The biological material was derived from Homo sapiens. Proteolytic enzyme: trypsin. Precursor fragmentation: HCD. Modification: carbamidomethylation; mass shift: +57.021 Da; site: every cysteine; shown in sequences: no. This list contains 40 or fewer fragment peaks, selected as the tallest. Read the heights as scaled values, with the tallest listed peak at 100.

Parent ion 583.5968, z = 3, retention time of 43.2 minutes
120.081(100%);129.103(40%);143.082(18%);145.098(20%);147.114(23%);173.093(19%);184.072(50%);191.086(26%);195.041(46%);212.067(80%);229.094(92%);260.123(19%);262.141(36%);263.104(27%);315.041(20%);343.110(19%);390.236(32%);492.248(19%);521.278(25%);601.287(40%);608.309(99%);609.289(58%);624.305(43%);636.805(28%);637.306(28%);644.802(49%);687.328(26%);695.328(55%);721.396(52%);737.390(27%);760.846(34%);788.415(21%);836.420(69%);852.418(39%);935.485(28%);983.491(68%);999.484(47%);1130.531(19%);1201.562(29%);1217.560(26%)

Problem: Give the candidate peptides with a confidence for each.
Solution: NNMTASM(+15.99)FDLSMKDK
Chance of being right: 90%
Alternative assignments: NNM(+15.99)TASMFDLSMKDK (prob. 5%)
Localization is not certain.

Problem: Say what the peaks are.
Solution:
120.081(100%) imm(F);129.103(40%) y1-H2O;143.082(18%) unknown;145.098(20%) internal TA-CO;147.114(23%) y1;173.093(19%) internal TA;184.072(50%) unknown;191.086(26%) unknown;195.041(46%) unknown;212.067(80%) b2-NH3;229.094(92%) b2;260.123(19%) internal TAS;262.141(36%) y2;263.104(27%) internal FD;315.041(20%) unknown;343.110(19%) b3-NH3;390.236(32%) y3;492.248(19%) y8^2;521.278(25%) y4;601.287(40%) unknown;608.309(99%) y5;609.289(58%) y10^2;624.305(43%) unknown;636.805(28%) unknown;637.306(28%) unknown;644.802(49%) y11^2;687.328(26%) unknown;695.328(55%) y12^2;721.396(52%) y6;737.390(27%) unknown;760.846(34%) y13^2;788.415(21%) unknown;836.420(69%) y7;852.418(39%) unknown;935.485(28%) unknown;983.491(68%) y8;999.484(47%) unknown;1130.531(19%) y9;1201.562(29%) unknown;1217.560(26%) y10

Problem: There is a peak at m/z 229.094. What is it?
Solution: Ion b2 is the peak at m/z 229.094: the first 2 residues (NN), charge 1+.